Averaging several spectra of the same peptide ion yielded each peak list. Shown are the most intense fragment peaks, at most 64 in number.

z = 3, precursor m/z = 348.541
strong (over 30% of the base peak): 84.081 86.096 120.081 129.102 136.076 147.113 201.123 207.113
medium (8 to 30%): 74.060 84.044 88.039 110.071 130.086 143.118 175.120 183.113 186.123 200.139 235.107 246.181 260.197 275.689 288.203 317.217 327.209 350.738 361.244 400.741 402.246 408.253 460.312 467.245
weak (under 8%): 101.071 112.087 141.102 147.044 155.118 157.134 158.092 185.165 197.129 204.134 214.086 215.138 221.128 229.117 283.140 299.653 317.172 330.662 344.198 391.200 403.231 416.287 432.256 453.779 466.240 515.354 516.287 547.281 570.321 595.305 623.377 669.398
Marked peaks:
74.06  y1 2+
84.08  imm(K-NH3)
86.10  imm(L/I)
88.04  a1
129.10  y1-H2O
130.09  y1-NH3
147.11  y1
201.12  a2
229.12  b2
246.18  y2
317.22  y3
350.74  y7 2+
408.25  y8 2+
416.29  y4
515.35  y5
Suggested sequence: DLDGKVVAVK (almost certain, 99%)
Chemical formula: C46H82N12O15
Monoisotopic mass: 1042.6023 Da
Intensity explained: 44%
Protein match: Glutamine-binding periplasmic protein (glnH, P0AEQ3)
Protein positions: 128-137
Residues whose order the peaks leave open: D1-L2, G4-K5

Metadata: The sample analysed here came from Escherichia coli. How were the ions fragmented? By HCD.